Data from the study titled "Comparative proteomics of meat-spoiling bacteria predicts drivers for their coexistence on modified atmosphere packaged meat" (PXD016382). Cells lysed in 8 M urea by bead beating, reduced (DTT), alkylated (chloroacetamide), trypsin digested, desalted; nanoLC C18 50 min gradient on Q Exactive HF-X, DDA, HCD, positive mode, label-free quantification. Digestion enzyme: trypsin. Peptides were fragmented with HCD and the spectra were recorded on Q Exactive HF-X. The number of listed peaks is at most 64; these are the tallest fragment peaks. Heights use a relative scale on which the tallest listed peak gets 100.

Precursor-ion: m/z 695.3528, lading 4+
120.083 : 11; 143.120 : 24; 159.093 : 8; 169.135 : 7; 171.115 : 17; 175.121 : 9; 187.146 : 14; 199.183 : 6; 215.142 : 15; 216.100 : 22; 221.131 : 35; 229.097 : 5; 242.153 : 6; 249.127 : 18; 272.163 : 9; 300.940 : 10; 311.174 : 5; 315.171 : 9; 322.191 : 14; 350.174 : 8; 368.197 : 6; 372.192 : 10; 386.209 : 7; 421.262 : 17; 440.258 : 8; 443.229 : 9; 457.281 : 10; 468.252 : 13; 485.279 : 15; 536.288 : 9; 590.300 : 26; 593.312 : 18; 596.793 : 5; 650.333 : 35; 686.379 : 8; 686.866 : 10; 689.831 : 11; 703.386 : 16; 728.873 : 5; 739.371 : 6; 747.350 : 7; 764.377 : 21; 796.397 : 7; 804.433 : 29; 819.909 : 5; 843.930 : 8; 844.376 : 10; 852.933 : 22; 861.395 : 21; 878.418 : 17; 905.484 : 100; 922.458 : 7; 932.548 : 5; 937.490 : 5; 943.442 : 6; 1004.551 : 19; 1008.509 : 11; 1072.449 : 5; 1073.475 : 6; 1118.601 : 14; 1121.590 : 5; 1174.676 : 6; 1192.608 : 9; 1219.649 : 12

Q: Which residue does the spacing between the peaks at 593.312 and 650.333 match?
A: Observed difference: 57.021. Matching residue: glycine (G). Residue mass: 57.021.

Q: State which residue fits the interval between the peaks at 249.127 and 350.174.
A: The gap is 101.047, which matches threonine (T), residue mass 101.048.

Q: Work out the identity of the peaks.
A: imm(F) (120.08); imm(W) (159.09); y1 (175.12); a2 (221.13); int(NGG) (229.10); b2 (249.13); int(PVN) (311.17); y2 (322.19); b3 (350.17); int(GPVN) (368.20); y3 (421.26); y4 (536.29); y5 (593.31); b10++ (596.79); y6 (650.33); b11++ (689.83); b12++ (739.37); y7-NH3 (747.35); y7 (764.38); b15-H2O++ (843.93); b15++ (852.93); y8-NH3 (861.40); y8 (878.42)

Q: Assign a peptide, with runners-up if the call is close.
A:
- TFTYALDKDHWVIGGPVNNGGDVFR [99%]

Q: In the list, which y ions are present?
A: y1, y2, y3, y4, y5, y6, y7 and y8.